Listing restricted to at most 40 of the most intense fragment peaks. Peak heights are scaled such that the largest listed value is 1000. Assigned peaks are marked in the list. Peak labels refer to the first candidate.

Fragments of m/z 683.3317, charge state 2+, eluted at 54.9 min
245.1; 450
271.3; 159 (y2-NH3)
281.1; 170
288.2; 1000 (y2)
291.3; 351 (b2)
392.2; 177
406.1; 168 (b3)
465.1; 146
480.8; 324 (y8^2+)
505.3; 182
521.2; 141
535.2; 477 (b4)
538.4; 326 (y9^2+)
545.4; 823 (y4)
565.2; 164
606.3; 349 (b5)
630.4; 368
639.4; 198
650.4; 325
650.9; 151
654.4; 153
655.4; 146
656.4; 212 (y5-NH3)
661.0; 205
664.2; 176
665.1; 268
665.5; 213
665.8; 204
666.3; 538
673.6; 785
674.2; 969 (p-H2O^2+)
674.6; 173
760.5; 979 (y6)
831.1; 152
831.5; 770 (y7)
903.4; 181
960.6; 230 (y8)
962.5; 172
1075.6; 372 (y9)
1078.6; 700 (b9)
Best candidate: (+27.99)-YVDEASKQEIR, probability 85% / anything else, probability 15%
Chemical formula: C58H92N16O22 | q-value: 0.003 | Protein match: 40S ribosomal protein S16 (AB1Y20_002025, A0AB34J7Y0) | Protein's organism: Prymnesium parvum | Stretches of unproven order: Y1-V2, S6-K7, Q8-E9, I10-R11

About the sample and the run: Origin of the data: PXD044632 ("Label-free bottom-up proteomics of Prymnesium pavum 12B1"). Organism(s): Prymnesium parvum. The sample: strain: 12B1; material: lyophilized cell pellet; extract: tryptic peptides (urea/SDS lysate). Protein digestion was performed with trypsin. Acquisition: CID on Orbitrap Fusion. The fragment scans are low resolution (about ±0.5 m/z).